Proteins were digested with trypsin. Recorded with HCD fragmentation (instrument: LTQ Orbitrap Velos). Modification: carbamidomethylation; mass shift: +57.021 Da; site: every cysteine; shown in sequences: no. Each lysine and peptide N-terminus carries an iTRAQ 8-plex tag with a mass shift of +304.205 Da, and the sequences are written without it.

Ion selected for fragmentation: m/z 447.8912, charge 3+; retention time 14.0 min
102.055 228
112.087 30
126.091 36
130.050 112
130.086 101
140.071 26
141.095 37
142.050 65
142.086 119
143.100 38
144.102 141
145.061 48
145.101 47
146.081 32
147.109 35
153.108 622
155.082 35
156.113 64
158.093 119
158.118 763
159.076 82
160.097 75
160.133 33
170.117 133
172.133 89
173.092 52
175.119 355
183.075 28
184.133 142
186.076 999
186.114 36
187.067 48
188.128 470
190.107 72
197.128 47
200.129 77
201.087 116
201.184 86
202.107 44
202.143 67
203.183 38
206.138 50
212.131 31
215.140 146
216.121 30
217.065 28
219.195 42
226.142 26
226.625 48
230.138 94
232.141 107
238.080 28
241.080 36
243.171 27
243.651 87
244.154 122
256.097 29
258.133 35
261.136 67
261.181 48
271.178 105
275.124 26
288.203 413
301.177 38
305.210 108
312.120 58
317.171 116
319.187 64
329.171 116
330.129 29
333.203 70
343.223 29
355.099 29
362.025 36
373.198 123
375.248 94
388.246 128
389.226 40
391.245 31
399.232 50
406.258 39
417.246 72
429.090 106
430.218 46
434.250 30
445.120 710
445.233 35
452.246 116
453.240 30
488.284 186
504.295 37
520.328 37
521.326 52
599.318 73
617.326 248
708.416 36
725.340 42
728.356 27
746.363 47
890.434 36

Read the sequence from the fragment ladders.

In neutral form, the 3+ precursor at m/z 447.8912 has a mass of 1340.652 Da.

Take water plus a proton (19.018) as the start and read the y series from the C-terminus:
y1 175.119: +156.101 = R
y2 288.203: +113.084 = L/I
y3 417.246: +129.043 = E
y4 488.284: +71.038 = A
y5 617.326: +129.042 = E
y6 746.363: +129.037 = E
From the final y ion to the whole peptide (MH+): 595.30 = a gap that fits C(+57.02) + M, after taking off the terminal +304.21 (order open)

b ions in order from the N-terminus, measured from a proton (1.007):
b1 452.246: +451.239 = M(+15.99) with the terminal +304.21
b 725.340: +273.094 = a gap that fits S + W (order open)

Given the precursor mass, the b ion at 452.246 and the y ion at 746.363 break bonds that are 144.06 apart: a gap that fits G + S (order open)

What the steps support is M[Oxidation](144.06 Da)EEAELR; they leave the rest open. Each L may be isoleucine.

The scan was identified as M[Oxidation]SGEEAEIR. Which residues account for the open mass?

The gap of 144.06 is SG, calculated 144.053.
The whole peptide comes to 1340.655 Da, against 1340.652 measured.

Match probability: 99%
Assigned peaks:
* 175.119 = y1
* 288.203 = y2
* 417.246 = y3
* 488.284 = y4
* 617.326 = y5
* 746.363 = y6
* 452.246 = b1
* 725.340 = b4
* 158.093 = y1-NH3
* 271.178 = y2-NH3
* 399.232 = y3-H2O
* 599.318 = y5-H2O
* 728.356 = y6-H2O
* 102.055 = imm E
* 112.087 = imm R-NH3
* 305.210 = intact tag